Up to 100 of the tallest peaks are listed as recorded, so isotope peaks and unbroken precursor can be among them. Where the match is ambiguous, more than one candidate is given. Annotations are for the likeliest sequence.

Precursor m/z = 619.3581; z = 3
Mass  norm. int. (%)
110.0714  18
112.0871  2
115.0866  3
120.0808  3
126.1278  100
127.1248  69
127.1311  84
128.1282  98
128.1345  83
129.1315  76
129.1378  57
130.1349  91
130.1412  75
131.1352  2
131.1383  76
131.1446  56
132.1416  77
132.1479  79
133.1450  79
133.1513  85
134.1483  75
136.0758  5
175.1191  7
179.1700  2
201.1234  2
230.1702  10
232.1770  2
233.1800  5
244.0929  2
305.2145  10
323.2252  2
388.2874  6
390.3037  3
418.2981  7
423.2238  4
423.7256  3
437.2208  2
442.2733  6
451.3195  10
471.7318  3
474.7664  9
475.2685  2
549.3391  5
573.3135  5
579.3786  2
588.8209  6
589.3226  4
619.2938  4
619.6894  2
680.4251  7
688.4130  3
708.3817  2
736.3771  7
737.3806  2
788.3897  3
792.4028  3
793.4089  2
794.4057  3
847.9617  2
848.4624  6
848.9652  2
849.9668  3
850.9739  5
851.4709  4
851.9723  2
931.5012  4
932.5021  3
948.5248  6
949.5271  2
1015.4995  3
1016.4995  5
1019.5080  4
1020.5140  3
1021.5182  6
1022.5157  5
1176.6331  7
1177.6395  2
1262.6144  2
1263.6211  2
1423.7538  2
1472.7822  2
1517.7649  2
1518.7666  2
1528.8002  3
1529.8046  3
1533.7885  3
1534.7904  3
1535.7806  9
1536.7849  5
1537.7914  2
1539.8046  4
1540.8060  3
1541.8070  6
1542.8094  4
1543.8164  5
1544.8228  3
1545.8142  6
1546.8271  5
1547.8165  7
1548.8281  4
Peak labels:
- y1 +K[TMTpro], 451.3195
- y2 +Q, 579.3786
- y3 +T, 680.4251
- b1 +[TMTpro]-L, 418.2981
- b2 +M, 549.3391
- b5 +RQD, 948.5248
- b5++, 474.7664
- b7 +ID, 1176.6331
- b7++, 588.8209
- b3-NH3, 688.4130
- b5-NH3, 931.5012
- a1, 390.3037
- R-NH3 immonium, 112.0871
- tag ion, 305.2145
- tag reporter, 126.1278
- tag reporter, 127.1248
- tag reporter, 127.1311
- tag reporter, 128.1282
- tag reporter, 128.1345
- tag reporter, 129.1315
- tag reporter, 129.1378
- tag reporter, 130.1349
- tag reporter, 130.1412
- tag reporter, 131.1352
- tag reporter, 131.1383
- tag reporter, 131.1446
- tag reporter, 132.1416
- tag reporter, 132.1479
- tag reporter, 133.1450
- tag reporter, 133.1513
- tag reporter, 134.1483
- b5++ 13C, 475.2685
- b7++ 13C, 589.3226
- b5-NH3 13C, 932.5021
- b5 13C, 949.5271
- b7 13C, 1177.6395
Top candidate: [TMTpro]-LMRQDIDTQK[TMTpro] - near certain
Monoisotopic mass: 1855.0483 Da
Precursor error: +2.3 ppm
Bonds covered: 6 of 9
Source protein: DNA repair protein RAD50 (RAD50, Q92878)
Organism: Homo sapiens

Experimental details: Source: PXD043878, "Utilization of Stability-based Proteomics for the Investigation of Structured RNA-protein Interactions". Species: Homo sapiens. Sample conditions: strain: LNCaP; material: nuclear lysate. Proteins were subjected to digestion with trypsin. Fragmentation: HCD; instrument: Orbitrap Exploris 480.